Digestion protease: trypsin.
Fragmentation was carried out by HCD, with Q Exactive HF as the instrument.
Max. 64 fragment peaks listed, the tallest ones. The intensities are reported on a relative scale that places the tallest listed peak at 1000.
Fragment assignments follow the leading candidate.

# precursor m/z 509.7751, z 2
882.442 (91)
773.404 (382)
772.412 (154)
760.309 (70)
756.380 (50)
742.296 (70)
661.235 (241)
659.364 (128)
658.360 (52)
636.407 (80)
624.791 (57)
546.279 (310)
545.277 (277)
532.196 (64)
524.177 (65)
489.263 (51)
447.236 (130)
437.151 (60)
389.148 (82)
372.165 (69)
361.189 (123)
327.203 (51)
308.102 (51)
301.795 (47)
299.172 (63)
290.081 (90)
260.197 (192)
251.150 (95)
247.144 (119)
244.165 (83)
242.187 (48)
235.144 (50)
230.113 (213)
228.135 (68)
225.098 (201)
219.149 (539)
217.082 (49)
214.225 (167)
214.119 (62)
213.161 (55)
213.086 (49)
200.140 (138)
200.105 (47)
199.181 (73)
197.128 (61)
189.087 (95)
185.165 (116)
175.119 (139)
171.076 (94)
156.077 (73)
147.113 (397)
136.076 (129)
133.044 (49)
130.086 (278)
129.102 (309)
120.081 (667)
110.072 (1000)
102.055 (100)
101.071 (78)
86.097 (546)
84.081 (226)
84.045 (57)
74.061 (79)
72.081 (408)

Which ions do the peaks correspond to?
  175.119 y1 +R
  545.277 y6
  658.360 y7 +L
  772.412 y8 +N
  247.144 b2 +FV
  361.189 b3 +N
  773.404 b8
  756.380 b8-NH3
  219.149 a2
  228.135 internal LGG
  327.203 internal VNL
  72.081 Imm-V
  84.045 Imm-Q-NH3
  86.097 Imm-L/I
  101.071 Imm-Q
  120.081 Imm-F

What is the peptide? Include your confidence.
FVNLGGQGAR [0.99]
Likely also present: HSFC[Carbamidomethyl]EVLK (2+, m/z 510.25): y1 147.113, b2 225.098, y2 260.197, b3 372.165, b4 532.196, b6 760.309, y7 882.442